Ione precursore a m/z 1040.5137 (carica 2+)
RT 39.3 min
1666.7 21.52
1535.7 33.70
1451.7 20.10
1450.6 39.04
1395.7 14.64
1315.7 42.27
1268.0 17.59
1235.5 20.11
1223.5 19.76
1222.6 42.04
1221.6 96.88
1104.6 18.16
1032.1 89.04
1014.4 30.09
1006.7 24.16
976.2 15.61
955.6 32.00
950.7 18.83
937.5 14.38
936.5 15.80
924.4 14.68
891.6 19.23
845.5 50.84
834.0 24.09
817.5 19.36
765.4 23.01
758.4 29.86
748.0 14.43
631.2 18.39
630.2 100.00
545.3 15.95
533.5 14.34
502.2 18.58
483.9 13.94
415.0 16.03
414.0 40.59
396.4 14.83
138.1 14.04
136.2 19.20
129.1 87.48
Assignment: GLKDMGYGNWISKPQEEK
P(correct): 99%
Lower-ranked matches: -
Elemental formula: C92H142N24O29S
Monoisotopic mass: 2079.0095 Da
Mass error: +1.6 ppm
Intensity explained: 61%
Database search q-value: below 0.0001
From protein: Double-stranded RNA-specific adenosine deaminase (ADAR, P55265)
Position in protein: 1202-1219
Observed mass: 2079.013 Da
Annotated peaks:
y4+	533.5
y5+	630.2
y6+	758.4
y7+	845.5
y11+	1315.7
y13+	1535.7
y14+	1666.7
y14++	834.0
y15++	891.6
y16++	955.6
b4+	414.0
b5+	545.3
b7+	765.4
b9+	936.5
b11+	1235.5
b13+	1450.6
y1-H2O+	129.1
b4-H2O+	396.4
b7-NH3+	748.0
b10-H2O+	1104.6
imm(Y)	136.2
b4+ isotope	415.0
y5+ isotope	631.2
b13+ isotope	1451.7

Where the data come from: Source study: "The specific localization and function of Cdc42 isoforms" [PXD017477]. The sample analysed here came from Homo sapiens. Recorded for this sample: strain: HEK; material: cell lysate; extract: GFP-Trap immunoprecipitation, on-bead trypsin/LysC digest; time: 2 days after transfection. The protein sample was treated with trypsin for digestion. The spectra come from Orbitrap Fusion, and fragmentation was by HCD. Expect fragment mass errors of up to 0.5 m/z.